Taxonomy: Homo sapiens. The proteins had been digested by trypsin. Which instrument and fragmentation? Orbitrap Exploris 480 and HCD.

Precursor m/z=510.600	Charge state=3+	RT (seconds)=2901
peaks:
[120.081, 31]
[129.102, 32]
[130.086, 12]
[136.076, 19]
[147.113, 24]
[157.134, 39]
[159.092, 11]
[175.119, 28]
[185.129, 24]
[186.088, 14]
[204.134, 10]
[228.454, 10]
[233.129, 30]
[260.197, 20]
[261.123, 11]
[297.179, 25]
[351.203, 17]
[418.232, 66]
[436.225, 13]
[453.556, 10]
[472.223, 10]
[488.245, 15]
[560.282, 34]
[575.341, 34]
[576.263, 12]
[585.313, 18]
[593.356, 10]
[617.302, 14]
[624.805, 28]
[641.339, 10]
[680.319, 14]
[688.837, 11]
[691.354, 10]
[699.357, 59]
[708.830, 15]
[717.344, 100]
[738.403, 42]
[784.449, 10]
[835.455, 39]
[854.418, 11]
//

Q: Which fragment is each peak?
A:
y1+ +K	147.113
y2+ +G	204.134
y3+ +F	351.203
y5+ +EH	617.302
b3+ +WRE	472.223
b4+ +L	585.313
b5+ +N	699.357
y1-H2O+	129.102
y1-NH3+	130.086
Imm-F	120.081
Imm-W	159.092

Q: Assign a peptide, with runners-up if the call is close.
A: WRELNLTEHFGK (99%)

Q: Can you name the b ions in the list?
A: b3, b4 and b5.

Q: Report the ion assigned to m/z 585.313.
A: The ion observed at m/z 585.313 is b4+. It represents the first 4 residues (WREL), charge 1+.

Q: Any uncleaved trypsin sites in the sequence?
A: Cleavage was missed after R2, for a total of 1.

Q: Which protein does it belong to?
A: Small subunit processome component 20 homolog (UTP20, O75691), residues 55 to 66.